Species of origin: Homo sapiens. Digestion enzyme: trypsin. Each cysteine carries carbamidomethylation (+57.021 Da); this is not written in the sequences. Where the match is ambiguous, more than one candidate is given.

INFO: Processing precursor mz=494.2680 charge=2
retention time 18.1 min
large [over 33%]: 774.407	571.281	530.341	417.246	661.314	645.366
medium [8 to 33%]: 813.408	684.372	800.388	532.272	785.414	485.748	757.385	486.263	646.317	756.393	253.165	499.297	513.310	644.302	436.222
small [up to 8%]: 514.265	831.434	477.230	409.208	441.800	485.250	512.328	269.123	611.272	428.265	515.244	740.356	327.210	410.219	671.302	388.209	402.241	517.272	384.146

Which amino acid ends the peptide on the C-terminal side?
The residue is arginine (R).

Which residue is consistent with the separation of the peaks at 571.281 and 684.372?
Observed 113.091, residue mass 113.084, matched to leucine or isoleucine (L/I).

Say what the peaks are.
774.407 y6; 571.281 b5; 417.246 y3; 661.314 y5; 813.408 b7; 684.372 b6; 532.272 y4; 785.414 a7; 485.748 parent-NH3++; 757.385 y6-NH3; 756.393 y6-H2O; 514.265 y4-H2O; 831.434 y7; 485.250 parent-H2O++; 515.244 y4-NH3; 327.210 b3

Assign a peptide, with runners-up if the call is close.
RGLEDLER - fairly confident

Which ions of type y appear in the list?
y3, y4, y5, y6 and y7.